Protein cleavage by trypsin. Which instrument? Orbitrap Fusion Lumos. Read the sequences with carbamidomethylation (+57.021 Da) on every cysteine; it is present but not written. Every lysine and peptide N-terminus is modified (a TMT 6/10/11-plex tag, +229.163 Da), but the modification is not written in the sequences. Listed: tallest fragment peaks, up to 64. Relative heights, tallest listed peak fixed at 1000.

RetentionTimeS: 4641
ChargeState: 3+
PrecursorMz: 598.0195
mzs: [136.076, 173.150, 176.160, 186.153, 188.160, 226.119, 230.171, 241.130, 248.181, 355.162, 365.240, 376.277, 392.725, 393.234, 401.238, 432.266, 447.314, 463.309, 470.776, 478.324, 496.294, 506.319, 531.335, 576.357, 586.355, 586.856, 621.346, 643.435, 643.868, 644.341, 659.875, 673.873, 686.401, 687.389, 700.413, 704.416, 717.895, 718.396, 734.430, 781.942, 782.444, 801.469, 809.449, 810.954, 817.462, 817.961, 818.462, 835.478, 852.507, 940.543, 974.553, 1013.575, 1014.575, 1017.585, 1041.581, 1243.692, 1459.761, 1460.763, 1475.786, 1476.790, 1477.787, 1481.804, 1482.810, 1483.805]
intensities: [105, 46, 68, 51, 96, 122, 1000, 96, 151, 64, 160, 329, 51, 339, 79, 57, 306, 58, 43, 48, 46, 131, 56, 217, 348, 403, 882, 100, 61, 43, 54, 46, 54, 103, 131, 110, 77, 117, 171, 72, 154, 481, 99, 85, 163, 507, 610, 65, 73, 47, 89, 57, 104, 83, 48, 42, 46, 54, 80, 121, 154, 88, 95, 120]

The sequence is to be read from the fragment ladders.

The precursor appears at m/z 598.0195 with charge 3+; its neutral mass is 1791.037 Da.

With water plus a proton (19.018) as the starting point, the y ladder from the C-terminus reads:
y1 376.277: +357.259 = K(+229.16)
y2 447.314: +71.037 = A
y3 576.357: +129.043 = E
y4 704.416: +128.059 = Q
y5 801.469: +97.053 = P
MH+ - last y ion: 990.57 = a gap, left open

We read the b series from the N-terminus, starting from a proton (1.007):
b1 393.234: +392.227 = Y with the terminal +229.16
b2 506.319: +113.085 = L/I
b3 621.346: +115.027 = D
b4 734.430: +113.084 = L/I
b5 835.478: +101.048 = T

Given the precursor mass, the b ion at 835.478 and the y ion at 801.469 break bonds that are 156.10 apart: R

The matched sequence, YIDITRPQEAK, has a theoretical mass of 1791.030 Da. Caveat: nothing in these steps tells L from I.

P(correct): 99%
Ion assignments: Imm-Y 136.076, PQ internal 226.119, whole tag 230.171, PQE internal 355.162, a1 365.240, y1 376.277, y5-NH3++ 392.725, b1 393.234, y5++ 401.238, y2 447.314, y6-NH3++ 470.776, a2 478.324, b6++ 496.294, b2 506.319, y3 576.357, y8++ 586.355, y8++ isotope 586.856, b3 621.346, y9++ 643.868, y4-H2O 686.401, y4-NH3 687.389, y10++ 700.413, y4 704.416, b4 734.430, y5 801.469, b5-H2O 817.462, b5 835.478, y6-NH3 940.543, b6-NH3 974.553